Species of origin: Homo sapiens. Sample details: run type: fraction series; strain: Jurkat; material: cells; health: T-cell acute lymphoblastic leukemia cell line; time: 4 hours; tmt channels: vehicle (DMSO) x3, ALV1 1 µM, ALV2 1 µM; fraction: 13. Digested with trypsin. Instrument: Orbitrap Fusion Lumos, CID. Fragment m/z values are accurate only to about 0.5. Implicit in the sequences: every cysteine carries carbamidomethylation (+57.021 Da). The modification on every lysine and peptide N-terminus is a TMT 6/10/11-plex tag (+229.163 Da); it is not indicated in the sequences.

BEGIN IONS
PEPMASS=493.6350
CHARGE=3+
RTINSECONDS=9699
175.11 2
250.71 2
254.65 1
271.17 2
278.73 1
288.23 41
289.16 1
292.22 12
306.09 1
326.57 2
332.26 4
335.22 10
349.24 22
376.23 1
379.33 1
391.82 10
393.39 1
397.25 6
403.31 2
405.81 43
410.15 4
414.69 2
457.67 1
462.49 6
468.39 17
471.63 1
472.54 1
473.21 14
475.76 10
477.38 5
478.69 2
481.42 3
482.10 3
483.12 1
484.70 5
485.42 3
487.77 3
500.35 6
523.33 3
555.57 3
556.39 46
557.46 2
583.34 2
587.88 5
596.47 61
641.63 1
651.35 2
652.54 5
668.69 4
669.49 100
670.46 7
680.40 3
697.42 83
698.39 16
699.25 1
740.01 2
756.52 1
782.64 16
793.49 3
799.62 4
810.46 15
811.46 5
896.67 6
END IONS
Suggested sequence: IAAAILNT(-h2o)PDLR
Match probability: 90%
Molecular formula: C64[13C]4H116N17[15N]O18
Monoisotopic mass: 1477.8820 Da
Error: +0.8 ppm
Intensity explained: 84%
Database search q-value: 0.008
Protein: Aspartate aminotransferase, mitochondrial (GOT2, P00505)
Protein's organism: Homo sapiens
Measured neutral mass: 1477.883 Da
Peak assignments: 669.49 b5; 697.42 y6; 596.47 b10++; 556.39 b4; 405.81 y7++; 288.23 y2; 349.24 y6++; 468.39 b3-NH3; 698.39 y6 iso1; 782.64 b6; 810.46 y7; 292.22 y5++; 391.82 b6++; 335.22 b5++; 670.46 b5 iso1; 500.35 y4; 896.67 b7; 462.49 y8++; 811.46 y7 iso1; 680.40 y6-NH3; 793.49 y7-NH3; 485.42 b3; 481.42 b8-H2O++; 403.31 y3; 250.71 y4++; 583.34 y5; 557.46 b4 iso1